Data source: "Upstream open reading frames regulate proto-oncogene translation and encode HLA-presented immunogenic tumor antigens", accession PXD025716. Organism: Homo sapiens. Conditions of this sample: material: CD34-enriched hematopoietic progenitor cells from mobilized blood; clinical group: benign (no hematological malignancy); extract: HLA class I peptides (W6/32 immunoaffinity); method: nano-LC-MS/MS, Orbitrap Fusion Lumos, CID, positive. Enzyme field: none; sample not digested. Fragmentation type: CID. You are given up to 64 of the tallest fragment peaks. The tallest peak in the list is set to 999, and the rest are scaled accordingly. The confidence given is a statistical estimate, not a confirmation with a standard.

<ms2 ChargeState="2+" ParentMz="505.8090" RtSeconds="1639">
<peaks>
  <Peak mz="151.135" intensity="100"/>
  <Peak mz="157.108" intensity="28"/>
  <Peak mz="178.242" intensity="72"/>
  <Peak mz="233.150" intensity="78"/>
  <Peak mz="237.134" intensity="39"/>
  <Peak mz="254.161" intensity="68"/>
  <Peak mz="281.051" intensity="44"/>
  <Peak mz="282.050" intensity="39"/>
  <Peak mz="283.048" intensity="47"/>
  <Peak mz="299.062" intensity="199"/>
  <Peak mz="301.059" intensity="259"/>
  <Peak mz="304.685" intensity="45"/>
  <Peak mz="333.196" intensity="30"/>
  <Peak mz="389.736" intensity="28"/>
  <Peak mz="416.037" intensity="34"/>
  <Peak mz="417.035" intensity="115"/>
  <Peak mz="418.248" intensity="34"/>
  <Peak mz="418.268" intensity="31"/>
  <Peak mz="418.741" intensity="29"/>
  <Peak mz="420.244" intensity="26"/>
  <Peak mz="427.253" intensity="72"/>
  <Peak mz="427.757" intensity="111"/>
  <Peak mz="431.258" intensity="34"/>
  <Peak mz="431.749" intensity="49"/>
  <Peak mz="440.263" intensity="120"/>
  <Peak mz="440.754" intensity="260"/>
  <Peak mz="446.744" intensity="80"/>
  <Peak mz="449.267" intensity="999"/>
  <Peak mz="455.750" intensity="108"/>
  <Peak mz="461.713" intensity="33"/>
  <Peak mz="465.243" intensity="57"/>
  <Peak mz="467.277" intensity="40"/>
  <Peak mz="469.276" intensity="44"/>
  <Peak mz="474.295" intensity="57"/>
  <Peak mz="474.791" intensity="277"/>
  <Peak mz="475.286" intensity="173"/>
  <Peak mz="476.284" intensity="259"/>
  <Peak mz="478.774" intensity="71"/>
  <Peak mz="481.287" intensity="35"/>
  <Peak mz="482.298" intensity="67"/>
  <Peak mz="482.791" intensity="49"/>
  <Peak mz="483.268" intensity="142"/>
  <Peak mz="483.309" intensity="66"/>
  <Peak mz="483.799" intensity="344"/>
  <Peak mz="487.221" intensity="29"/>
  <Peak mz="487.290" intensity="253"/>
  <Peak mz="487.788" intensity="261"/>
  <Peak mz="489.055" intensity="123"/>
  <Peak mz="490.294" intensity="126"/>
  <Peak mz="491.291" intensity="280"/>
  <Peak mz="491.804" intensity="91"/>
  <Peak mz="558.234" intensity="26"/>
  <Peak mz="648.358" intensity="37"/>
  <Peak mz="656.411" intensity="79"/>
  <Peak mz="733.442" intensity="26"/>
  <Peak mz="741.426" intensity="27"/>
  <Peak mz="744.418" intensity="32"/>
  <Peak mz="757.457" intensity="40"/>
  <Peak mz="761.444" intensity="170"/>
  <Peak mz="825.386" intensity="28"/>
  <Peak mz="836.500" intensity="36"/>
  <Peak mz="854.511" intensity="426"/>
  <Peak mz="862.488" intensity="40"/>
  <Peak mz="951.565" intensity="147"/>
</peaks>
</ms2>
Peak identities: y2 +TL = 233.150, y6 = 656.411, y7 +T = 757.457, y8 +P = 854.511, y8²⁺ = 427.757, b2 +RP = 254.161, b5²⁺ +TPR = 304.685, b6²⁺ +G = 333.196, b7²⁺ +I = 389.736, b8²⁺ +T = 440.263, y8-H2O = 836.500, b2-NH3 = 237.134, b6-NH3 = 648.358, b7-NH3 = 761.444, b8-NH3 = 862.488, b8-H2O²⁺ = 431.258, b8-NH3²⁺ = 431.749
Candidates, best first: {"RPTPRGITL": "99%"}
PTMs: none
Theoretical neutral mass: 1009.6033 Da
Mass error: +0.2 ppm
Matched intensity: 20%
Cleavages seen: 7 of 8
Protein: Sorting nexin-20 (SNX20, Q7Z614)
Position in protein: 298-306
Species: Homo sapiens
Neutral mass: 1009.603 Da
Residues whose order the peaks leave open: P4-R5